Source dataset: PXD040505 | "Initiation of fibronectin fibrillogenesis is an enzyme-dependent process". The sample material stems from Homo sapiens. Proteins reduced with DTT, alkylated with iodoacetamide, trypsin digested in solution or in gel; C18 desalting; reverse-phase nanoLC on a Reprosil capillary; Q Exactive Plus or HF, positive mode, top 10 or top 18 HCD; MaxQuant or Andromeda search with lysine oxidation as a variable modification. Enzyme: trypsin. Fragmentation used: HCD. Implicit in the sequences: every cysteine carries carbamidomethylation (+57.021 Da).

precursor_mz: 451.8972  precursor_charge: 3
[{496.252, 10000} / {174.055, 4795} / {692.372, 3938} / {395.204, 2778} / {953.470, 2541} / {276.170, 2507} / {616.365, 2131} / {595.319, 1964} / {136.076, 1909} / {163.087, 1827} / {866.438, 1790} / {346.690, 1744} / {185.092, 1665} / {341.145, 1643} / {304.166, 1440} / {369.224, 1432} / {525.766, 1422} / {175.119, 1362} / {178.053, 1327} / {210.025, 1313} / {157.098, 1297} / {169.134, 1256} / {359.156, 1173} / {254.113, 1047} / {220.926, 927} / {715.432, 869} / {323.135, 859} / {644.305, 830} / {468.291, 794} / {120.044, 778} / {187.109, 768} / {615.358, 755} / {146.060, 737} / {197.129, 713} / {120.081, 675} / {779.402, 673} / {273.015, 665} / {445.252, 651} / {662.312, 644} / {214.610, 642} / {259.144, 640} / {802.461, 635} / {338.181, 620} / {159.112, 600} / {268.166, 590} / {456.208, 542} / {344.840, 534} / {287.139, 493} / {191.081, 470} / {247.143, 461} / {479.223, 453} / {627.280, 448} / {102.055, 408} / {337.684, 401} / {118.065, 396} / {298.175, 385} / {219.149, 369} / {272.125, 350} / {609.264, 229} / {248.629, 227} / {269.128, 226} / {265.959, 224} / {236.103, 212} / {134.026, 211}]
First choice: W(kyn)LPSSSPVTGYR
Confidence in the match: 90%
PTMs: oxidation to kynurenine on W1; Formula: C61H92N16O19; Calculated mass: 1352.6725 Da; Precursor error: -2.0 ppm; Bonds covered: 10 of 11; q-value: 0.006; Protein match: Fibronectin (FN1, P02751); Position in protein: 1653-1664; Taxon: Homo sapiens; Neutral mass: 1352.670 Da; Residues whose order the peaks leave open: W1-L2
Peak assignments: {"136.08": "imm(Y)", "157.10": "internal-PS-CO", "163.09": "a1", "169.13": "internal-PV-CO", "175.12": "y1", "185.09": "internal-PS", "197.13": "internal-PV", "248.63": "y4(2+)", "254.11": "internal-PSS-H2O", "272.13": "internal-PSS", "276.17": "a2", "298.18": "internal-LPS", "304.17": "b2", "337.68": "y6-H2O(2+)", "338.18": "y2", "346.69": "y6(2+)", "359.16": "internal-PSSS", "395.20": "y3", "456.21": "internal-PSSSP", "479.22": "y4-NH3", "496.25": "y4", "525.77": "y10(2+)", "595.32": "y5", "644.31": "b6-H2O", "662.31": "b6", "692.37": "y6", "779.40": "y7", "866.44": "y8", "953.47": "y9"}